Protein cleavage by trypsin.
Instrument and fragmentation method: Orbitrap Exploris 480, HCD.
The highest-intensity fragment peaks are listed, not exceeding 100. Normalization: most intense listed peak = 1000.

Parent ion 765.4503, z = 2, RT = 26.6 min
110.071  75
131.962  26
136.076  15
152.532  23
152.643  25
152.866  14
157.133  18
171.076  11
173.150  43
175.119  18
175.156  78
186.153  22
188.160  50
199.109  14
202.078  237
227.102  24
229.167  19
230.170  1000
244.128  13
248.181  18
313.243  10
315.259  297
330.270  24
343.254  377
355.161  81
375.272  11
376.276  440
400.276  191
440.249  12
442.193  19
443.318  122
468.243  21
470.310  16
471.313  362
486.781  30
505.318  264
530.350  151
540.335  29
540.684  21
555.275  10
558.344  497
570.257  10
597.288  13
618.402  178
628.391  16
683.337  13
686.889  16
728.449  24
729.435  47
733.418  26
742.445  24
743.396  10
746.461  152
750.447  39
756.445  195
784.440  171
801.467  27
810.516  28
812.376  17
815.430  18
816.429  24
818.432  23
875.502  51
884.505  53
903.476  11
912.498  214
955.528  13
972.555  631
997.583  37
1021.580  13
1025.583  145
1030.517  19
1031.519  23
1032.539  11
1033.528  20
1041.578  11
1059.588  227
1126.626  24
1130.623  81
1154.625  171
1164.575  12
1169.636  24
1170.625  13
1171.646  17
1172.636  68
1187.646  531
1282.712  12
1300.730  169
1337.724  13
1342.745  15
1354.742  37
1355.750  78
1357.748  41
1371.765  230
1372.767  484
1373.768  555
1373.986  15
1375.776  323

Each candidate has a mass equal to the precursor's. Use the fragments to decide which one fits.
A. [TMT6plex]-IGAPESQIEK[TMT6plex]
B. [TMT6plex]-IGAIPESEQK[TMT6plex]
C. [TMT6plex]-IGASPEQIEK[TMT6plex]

The peptide is [TMT6plex]-IGASPEQIEK[TMT6plex] (C). Matched b and y ions: 14 for A, 8 for B and 18 for C.

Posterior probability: 99%
Ion assignments: tag ion at 230.17, y6 at 972.56, y9 at 1187.65, b4 at 558.34, y1 at 376.28, b1 at 343.25, b3 at 471.31, a1 at 315.26, y2 at 505.32, y7 at 1059.59, b7 at 912.50, precursor-H2O^2 at 756.45, b2 at 400.28, y3 at 618.40, b9 at 1154.63, b6 at 784.44, y4 at 746.46, a4 at 530.35, b8 at 1025.58, a3 at 443.32, internal PEQ at 355.16, y8 at 1130.62, a7 at 884.51, y5 at 875.50, y4-NH3 at 729.44, a8 at 997.58, y6^2 at 486.78, b4-H2O at 540.34, y9-H2O at 1169.64, y4-H2O at 728.45, a9 at 1126.63, internal PE at 227.10, internal PEQI at 468.24, internal SPEQ at 442.19, internal PE-CO at 199.11, y9-NH3 at 1170.63, internal PEQIE at 597.29, y6-NH3 at 955.53, y7-H2O at 1041.58